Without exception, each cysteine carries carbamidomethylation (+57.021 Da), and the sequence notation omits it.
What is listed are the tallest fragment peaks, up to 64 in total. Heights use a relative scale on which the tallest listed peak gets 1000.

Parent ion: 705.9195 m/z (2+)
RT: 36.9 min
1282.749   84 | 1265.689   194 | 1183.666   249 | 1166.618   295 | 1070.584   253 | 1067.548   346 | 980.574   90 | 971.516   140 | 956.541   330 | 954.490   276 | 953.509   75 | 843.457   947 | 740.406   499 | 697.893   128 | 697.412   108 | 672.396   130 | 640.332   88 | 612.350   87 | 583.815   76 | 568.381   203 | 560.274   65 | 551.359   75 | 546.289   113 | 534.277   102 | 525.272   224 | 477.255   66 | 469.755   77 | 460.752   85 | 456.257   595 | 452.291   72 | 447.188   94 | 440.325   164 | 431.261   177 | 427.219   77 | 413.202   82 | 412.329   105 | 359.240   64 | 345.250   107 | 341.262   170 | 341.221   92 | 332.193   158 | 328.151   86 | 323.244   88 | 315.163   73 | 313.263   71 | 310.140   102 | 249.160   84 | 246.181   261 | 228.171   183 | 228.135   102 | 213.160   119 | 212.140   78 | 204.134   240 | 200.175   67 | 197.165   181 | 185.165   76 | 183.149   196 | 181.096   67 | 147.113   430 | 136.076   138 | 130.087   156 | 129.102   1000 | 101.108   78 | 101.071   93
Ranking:
1) KVIVQPTVDVQGK (confident)
Formula: C63H111N17O19
Calculated monoisotopic mass: 1409.8242 Da
Mass error: +0.2 ppm
Backbone bonds with an ion: 9 of 12
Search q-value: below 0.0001
Species: Ectocarpus siliculosus
Measured neutral mass: 1409.824 Da
Residues whose order the peaks leave open: K1-V2, P6-V8
Annotation: 129.10 y1-H2O | 843.46 y8 | 147.11 y1 | 954.49 y9-NH3 | 1070.58 y10 | 1183.67 y11 | 204.13 y2 | 568.38 b5 | 228.17 b2 | 431.26 y4 | 440.33 b4 | 332.19 y3 | 130.09 y1-NH3 | 971.52 y9 | 213.16 internal-VI | 546.29 y5 | 697.41 p-NH3^2+ | 412.33 a4 | 228.14 internal-VQ | 101.07 Imm-Q | 341.22 internal-IVQ | 980.57 b9 | 323.24 b3-H2O | 640.33 internal-PTVDVQ | 413.20 internal-PTVD | 101.11 a1 | 185.17 internal-VI-CO | 551.36 b5-NH3 | 953.51 y9-H2O | 315.16 y3-NH3 | 313.26 a3 | 200.18 a2 | 477.26 y9-H2O^2+

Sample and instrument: The sample is from Ectocarpus siliculosus. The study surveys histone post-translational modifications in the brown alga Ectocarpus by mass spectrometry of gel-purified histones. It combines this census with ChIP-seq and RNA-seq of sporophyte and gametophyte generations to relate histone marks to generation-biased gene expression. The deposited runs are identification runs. Enzymatic digestion was performed using trypsin. Mass spectrometer: Q Exactive HF-X. Fragmentation method: HCD.